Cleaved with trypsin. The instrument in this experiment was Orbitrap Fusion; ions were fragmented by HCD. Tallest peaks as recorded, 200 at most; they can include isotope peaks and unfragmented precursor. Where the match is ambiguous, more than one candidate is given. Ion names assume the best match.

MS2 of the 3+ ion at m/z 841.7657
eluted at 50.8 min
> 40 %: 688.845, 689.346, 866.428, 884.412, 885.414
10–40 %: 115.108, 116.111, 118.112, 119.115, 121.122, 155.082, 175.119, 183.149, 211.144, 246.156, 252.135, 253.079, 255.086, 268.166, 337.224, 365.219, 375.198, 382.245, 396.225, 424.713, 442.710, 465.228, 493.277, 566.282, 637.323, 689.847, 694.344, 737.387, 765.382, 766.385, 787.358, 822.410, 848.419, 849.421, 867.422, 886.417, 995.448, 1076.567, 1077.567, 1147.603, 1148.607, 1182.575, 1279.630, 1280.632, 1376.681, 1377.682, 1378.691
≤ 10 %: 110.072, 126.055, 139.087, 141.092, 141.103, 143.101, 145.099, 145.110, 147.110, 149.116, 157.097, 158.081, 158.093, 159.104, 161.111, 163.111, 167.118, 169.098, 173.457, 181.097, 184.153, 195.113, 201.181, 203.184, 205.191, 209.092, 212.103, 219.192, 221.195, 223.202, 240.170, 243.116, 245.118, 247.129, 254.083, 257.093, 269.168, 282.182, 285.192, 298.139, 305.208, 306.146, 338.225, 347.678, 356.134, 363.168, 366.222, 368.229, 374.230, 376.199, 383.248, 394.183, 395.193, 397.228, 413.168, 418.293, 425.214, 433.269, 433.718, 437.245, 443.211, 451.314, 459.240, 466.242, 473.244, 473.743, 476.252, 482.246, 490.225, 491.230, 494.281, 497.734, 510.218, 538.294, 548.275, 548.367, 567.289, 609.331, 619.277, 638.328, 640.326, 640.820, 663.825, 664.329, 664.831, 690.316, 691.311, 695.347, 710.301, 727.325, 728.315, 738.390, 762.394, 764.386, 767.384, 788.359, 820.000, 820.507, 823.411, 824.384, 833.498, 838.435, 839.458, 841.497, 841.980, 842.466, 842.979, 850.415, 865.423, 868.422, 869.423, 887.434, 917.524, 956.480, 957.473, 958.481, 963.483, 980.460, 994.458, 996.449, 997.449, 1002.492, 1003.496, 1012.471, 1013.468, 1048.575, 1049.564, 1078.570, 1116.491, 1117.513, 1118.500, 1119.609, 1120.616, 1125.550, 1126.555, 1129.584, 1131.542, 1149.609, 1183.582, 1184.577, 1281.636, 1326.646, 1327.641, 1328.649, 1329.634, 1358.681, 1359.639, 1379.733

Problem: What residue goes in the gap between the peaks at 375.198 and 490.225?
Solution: Taking the difference yields 115.027, in agreement with aspartate (D), residue mass 115.027.

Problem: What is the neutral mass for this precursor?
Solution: M = (m/z − 1.00728) × 3 = 2522.275 Da.

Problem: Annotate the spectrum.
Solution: 175.119 [y1 +R] | 246.156 [y2 +A] | 375.198 [y3 +E] | 490.225 [y4 +D] | 787.358 [y7 +PAE] | 394.183 [y7 2+] | 884.412 [y8 +P] | 442.710 [y8 2+] | 1012.471 [y9 +Q] | 1125.550 [y10 +L] | 1182.575 [y11 +G] | 1279.630 [y12 +P] | 640.326 [y12 2+] | 1376.681 [y13 +P] | 688.845 [y13 2+] | 637.323 [b3 +[iTRAQ8plex]-C[Carbamidomethyl]TA] | 694.344 [b4 +G] | 765.382 [b5 +A] | 866.428 [b6 +T] | 963.483 [b7 +P] | 1076.567 [b8 +L] | 1147.603 [b9 +A] | 158.093 [y1-NH3] | 994.458 [y9-H2O] | 995.448 [y9-NH3] | 497.734 [y9-H2O 2+] | 1358.681 [y13-H2O] | 1359.639 [y13-NH3] | 548.275 [b2-H2O] | 848.419 [b6-H2O] | 437.245 [a1] | 538.294 [a2] | 609.331 [a3] | 737.387 [a5] | 838.435 [a6] | 1048.575 [a8] | 1119.609 [a9] | 141.103 [int. AP-CO] | 155.082 [int. PG] | 167.118 [int. PP-CO] | 169.098 [int. AP] | 183.149 [int. PL-CO] | 195.113 [int. PP] | 211.144 [int. PL] | 252.135 [int. PPG] | 268.166 [int. PGL] | 282.182 [int. PLA] | 298.139 [int. PAE] | 365.219 [int. PPGL] | 395.193 [int. PPAE] | 396.225 [int. PGLQ] | 413.168 [int. PAED] | 493.277 [int. PPGLQ] | 510.218 [int. PPAED] | 115.108 [tag reporter] | 116.111 [tag reporter] | 118.112 [tag reporter] | 119.115 [tag reporter] | 121.122 [tag reporter] | 184.153 [int. PL-CO iso1] | 269.168 [int. PGL iso1] | 366.222 [int. PPGL iso1] | 376.199 [y3 iso1] | 397.228 [int. PGLQ iso1] | 443.211 [y8 2+ iso1] | 491.230 [y4 iso1] | 494.281 [int. PPGLQ iso1] | 638.328 [b3 iso1] | 689.346 [y13 2+ iso1] | 689.847 [y13 2+ iso2] | 695.347 [b4 iso1] | 738.390 [a5 iso1] | 766.385 [b5 iso1] | 767.384 [b5 iso2] | 788.359 [y7 iso1] | 849.421 [b6-H2O iso1] | 885.414 [y8 iso1] | 886.417 [y8 iso2] | 996.449 [y9-NH3 iso1] | 997.449 [y9-NH3 iso2] | 1013.468 [y9 iso1] | 1077.567 [b8 iso1] | 1078.570 [b8 iso2] | 1120.616 [a9 iso1] | 1126.555 [y10 iso1] | 1148.607 [b9 iso1] | 1149.609 [b9 iso2] | 1183.582 [y11 iso1] | 1184.577 [y11 iso2] | 1280.632 [y12 iso1] | 1281.636 [y12 iso2] | 1377.682 [y13 iso1] | 1378.691 [y13 iso2]

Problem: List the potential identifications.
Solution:
* [iTRAQ8plex]-C[Carbamidomethyl]TAGATPLAPPGLQPPAEDEAR (prob. 99%)

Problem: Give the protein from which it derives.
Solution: Ryanodine receptor 1 (RYR1, P16960), residues 1303 to 1324; it is shared, with other genes numbering 11.

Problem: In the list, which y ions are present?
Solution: y1, y2, y3, y4, y7, y8, y9, y10, y11, y12 and y13.